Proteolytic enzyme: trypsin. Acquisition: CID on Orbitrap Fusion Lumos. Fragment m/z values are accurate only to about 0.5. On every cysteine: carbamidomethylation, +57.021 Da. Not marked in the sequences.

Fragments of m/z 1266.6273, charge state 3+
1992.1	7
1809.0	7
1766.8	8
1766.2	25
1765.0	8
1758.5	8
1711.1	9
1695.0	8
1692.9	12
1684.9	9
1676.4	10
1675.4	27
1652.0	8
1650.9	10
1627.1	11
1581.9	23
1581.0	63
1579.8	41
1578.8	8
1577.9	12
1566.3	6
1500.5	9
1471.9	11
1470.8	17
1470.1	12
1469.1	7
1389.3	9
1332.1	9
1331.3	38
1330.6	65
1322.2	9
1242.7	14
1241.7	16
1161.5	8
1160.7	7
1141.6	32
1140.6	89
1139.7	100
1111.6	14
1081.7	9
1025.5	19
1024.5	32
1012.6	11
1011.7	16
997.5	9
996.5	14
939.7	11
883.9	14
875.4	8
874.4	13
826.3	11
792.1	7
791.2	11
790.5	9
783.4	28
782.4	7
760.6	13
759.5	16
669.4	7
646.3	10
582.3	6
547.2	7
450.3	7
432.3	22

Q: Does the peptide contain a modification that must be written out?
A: Modifications to report: none.

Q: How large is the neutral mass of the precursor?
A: M = (m/z − 1.00728) × 3 = 3796.860 Da.

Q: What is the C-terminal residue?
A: R = arginine.

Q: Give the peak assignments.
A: y3 = 432.3, y4 = 547.2, y5 = 646.3, y6 = 759.5, y7 = 874.4, y8 = 1011.7, y9 = 1140.6, y10 = 1241.7, y13 = 1579.8, y13++ = 790.5, y14 = 1650.9, y14++ = 826.3, y15 = 1765.0, y16++ = 939.7, y20++ = 1160.7, y23++ = 1330.6, b4 = 450.3, b7 = 783.4, b9 = 1024.5, b10 = 1139.7, b14 = 1577.9, b15 = 1692.9, y7 isotope = 875.4, y8 isotope = 1012.6, b9 isotope = 1025.5, y9 isotope = 1141.6, y10 isotope = 1242.7, b14 isotope = 1578.8, y14 isotope = 1652.0

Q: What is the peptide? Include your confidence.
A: HLQAMSDQLDPELVDDLLNAPQLTEHDLVDQER
Assignment confidence: 90%

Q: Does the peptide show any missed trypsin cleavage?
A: Missed cleavages: none.